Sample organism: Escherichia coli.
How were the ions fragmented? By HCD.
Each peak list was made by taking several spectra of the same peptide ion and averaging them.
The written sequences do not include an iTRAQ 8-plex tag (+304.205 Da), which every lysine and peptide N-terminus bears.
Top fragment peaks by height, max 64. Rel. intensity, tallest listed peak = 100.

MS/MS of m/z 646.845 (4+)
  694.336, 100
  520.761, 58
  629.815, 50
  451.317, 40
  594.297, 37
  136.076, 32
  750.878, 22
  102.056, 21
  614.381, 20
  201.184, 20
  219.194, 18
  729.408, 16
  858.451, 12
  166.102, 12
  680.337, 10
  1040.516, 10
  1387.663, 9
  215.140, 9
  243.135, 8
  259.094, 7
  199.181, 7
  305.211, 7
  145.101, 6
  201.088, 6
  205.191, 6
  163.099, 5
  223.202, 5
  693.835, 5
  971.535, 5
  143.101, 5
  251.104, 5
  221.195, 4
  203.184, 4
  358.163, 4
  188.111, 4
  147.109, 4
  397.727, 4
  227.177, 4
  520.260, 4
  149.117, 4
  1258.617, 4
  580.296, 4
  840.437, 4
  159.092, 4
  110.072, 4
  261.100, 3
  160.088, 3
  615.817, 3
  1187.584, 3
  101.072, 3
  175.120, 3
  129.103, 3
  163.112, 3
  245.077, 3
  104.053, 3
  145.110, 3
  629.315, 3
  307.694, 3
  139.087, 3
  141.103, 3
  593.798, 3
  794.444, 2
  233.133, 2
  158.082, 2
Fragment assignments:
ion	m/z
y1 +K	451.317
y2 +Y	614.381
y2 2+	307.694
y3 +D	729.408
y4 +E	858.451
y5 +L	971.535
b4	794.444
b4 2+	397.727
b6 +MD	1040.516
b6 2+	520.761
b7 +F	1187.584
b7 2+	594.297
b8 +A	1258.617
b8 2+	629.815
b9 +E	1387.663
b9 2+	694.336
b10 2+ +L	750.878
y4-H2O	840.437
int. LL-CO	199.181
int. AE	201.088
int. EL-CO	215.140
int. LL	227.177
int. EL	243.135
int. ED	245.077
int. LED	358.163
imm E	102.056
imm M	104.053
imm Y	136.076
tag ion	305.211
Shortlist:
1. RGFEMDFAELLLEDYK: 0.99
Modified residues: only the fixed ones | Chemical formula: C104[13C]14H182N26[15N]2O34S | Calculated monoisotopic mass: 2583.3504 Da | Cleavages seen: 11 of 15 | Residues the ladder does not order: R1-E4, M5-D6